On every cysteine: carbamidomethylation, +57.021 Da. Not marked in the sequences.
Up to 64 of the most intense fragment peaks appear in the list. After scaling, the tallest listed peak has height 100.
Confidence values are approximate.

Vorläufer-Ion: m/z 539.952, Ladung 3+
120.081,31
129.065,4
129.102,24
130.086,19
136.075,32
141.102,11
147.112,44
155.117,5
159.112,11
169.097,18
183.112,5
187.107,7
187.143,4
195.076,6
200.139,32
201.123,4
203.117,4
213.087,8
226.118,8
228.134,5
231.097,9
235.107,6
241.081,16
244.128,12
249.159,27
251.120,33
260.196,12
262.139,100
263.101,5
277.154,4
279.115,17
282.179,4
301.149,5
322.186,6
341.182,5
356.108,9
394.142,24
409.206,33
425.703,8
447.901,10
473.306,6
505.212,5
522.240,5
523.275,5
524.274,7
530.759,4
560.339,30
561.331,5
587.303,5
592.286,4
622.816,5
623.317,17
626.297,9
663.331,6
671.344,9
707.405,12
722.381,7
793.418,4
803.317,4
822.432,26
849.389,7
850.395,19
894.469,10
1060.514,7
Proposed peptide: YIPAIGYTIHNNNK - 0.90
PTMs: none
Theoretical neutral mass: 1616.8311 Da
Observed mass: 1616.834 Da
Order not shown by the fragments: Y1-I2, G6-I9, H10-N13
Annotation:
ion	m/z
y1	147.11
y5	626.30
y9	1060.51
y9^2	530.76
y10^2	587.30
y11^2	622.82
y12^2	671.34
y12^3	447.90
b2	277.15
y1-H2O	129.10
y1-NH3	130.09
y2-NH3	244.13
y9-NH3^2	522.24
a2	249.16
int IPA	282.18
immonium Y	136.08

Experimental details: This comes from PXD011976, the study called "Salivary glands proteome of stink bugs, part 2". Species sampled: Nezara viridula. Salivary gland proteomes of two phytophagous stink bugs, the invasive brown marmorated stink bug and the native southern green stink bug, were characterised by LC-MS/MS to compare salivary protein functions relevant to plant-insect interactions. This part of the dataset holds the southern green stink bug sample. Conditions of this sample: material: salivary glands; sex and stage: mature female; extract: soluble protein extract, trypsin digest. Protease: trypsin. The mass spectrometer used for acquisition was Q Exactive Plus.